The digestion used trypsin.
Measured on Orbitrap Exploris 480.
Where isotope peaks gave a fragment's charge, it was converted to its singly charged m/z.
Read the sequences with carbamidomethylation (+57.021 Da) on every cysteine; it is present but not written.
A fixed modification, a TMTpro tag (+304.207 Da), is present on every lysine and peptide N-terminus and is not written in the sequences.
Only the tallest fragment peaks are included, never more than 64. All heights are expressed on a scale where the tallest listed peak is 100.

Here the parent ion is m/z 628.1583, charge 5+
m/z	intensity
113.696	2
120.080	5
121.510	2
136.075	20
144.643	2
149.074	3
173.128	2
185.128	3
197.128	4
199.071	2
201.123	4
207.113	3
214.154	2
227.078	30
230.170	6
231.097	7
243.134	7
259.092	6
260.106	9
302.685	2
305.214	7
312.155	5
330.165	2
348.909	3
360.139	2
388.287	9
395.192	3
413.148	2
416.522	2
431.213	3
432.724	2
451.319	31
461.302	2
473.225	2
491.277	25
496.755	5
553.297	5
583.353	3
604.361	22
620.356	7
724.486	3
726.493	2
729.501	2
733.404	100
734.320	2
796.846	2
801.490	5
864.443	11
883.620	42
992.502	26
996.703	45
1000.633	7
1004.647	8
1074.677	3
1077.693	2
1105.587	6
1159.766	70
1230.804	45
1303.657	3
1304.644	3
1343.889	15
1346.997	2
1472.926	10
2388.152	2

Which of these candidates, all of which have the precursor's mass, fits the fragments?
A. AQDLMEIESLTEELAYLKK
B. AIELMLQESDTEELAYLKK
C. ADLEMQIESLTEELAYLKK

Choice C, ADLEMQIESLTEELAYLKK. b and y ions matched to peaks: 10 for A, 8 for B and 14 for C.

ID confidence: 99%
Annotated peaks: 136.075 (imm. Y); 173.128 (internal-SL-CO); 185.128 (internal-LA); 201.123 (internal-SL); 231.097 (internal-TE); 243.134 (internal-LE); 259.092 (internal-EE); 260.106 (internal-MQ); 305.214 (cleaved tag); 312.155 (internal-IES-H2O); 330.165 (internal-IES); 360.139 (internal-TEE); 431.213 (internal-ESLT); 451.319 (y1); 473.225 (internal-LTEE); 491.277 (b2); 604.361 (b3); 733.404 (b4); 801.490 (y8 2+); 864.443 (b5); 883.620 (y2); 992.502 (b6); 996.703 (y3); 1105.587 (b7); 1159.766 (y4); 1230.804 (y5); 1303.657 (b9-H2O); 1304.644 (b9-NH3); 1343.889 (y6); 1472.926 (y7)